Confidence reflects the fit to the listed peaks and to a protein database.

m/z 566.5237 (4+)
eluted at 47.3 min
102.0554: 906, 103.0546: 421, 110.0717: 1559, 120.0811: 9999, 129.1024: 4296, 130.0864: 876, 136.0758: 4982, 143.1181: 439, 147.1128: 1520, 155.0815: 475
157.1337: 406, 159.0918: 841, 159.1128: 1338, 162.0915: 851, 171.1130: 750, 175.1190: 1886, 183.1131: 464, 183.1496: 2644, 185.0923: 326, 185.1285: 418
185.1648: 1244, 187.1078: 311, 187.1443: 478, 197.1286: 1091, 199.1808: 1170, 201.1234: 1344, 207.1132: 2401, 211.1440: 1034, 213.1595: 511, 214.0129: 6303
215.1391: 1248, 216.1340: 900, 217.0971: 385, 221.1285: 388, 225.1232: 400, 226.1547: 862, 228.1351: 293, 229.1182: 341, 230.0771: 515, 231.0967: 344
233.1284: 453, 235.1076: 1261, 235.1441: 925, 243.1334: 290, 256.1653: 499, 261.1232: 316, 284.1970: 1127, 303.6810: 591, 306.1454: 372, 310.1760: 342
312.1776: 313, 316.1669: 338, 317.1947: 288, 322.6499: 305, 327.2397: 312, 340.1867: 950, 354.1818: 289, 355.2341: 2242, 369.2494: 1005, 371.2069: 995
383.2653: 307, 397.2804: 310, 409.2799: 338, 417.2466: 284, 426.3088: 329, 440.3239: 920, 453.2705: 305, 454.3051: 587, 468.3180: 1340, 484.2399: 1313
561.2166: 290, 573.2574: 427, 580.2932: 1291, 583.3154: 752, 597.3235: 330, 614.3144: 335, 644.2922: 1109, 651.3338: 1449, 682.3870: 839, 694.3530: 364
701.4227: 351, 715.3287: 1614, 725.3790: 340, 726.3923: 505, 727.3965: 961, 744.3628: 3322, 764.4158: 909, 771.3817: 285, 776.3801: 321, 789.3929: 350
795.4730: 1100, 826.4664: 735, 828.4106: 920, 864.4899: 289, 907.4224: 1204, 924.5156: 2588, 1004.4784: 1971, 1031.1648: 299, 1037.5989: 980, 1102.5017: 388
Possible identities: {"FSVLNSQHM[Oxidation]FEVLAAM[Oxidation]NHR": 0.90}
Modified residues: oxidation on M9 and oxidation on M16 | Formula: C98H151N29O29S2 | Calculated mass: 2262.0674 Da | Bond coverage: 7 of 18 | From protein: FAST kinase domain-containing protein 2, mitochondrial (FASTKD2, Q9NYY8) | Residues: 340-358 | Taxon: Homo sapiens | Measured neutral mass: 2262.066 Da
Peak annotations: {"102.0554": "Imm-E", "110.0717": "Imm-H", "120.0811": "Imm-F", "175.1190": "y1", "207.1132": "a2", "217.0971": "b2-H2O", "235.1076": "b2", "256.1653": "int(LAA)", "284.1970": "int(VLA)", "312.1776": "y2", "316.1669": "b3-H2O", "322.6499": "y5^2", "355.2341": "int(VLAA)", "573.2574": "y4", "580.2932": "y5-CH4SO", "644.2922": "y5", "651.3338": "y6-CH4SO", "715.3287": "y6", "764.4158": "y7-CH4SO", "828.4106": "y7"}

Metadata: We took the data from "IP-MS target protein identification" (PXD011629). Sample details: material: SDS-PAGE gel band of immunoprecipitate; treatment: immunoprecipitation with monoclonal antibody; extract: antibody pull-down, in-gel digest. Proteins were subjected to digestion with trypsin. Precursors were fragmented using HCD.